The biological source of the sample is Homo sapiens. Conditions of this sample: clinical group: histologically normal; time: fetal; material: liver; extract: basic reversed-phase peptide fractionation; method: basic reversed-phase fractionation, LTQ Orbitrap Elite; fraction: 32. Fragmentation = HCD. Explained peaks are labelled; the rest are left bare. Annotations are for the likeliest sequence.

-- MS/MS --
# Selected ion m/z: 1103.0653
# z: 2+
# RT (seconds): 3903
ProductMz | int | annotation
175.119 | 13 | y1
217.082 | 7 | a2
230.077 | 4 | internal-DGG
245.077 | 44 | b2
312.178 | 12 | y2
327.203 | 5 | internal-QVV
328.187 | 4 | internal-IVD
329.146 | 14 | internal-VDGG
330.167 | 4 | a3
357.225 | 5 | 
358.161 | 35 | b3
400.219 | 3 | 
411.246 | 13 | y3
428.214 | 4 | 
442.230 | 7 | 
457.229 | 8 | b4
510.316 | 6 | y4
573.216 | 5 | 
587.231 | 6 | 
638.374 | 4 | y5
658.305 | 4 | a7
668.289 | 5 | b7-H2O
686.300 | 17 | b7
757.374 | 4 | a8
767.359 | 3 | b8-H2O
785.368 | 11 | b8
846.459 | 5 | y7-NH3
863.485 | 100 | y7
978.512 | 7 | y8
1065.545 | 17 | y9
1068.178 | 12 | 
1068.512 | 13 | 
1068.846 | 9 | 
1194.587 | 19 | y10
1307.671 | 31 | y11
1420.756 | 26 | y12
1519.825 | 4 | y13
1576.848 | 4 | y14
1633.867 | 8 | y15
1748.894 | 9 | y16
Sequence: DEIVDGGVILESDPQQVVHR (prob. 99%)
Modified residues: none
Molecular formula: C94H153N27O34
Calculated mass: 2204.1073 Da
Matched intensity: 88%
Order not shown by the fragments: D1-E2, P14-Q15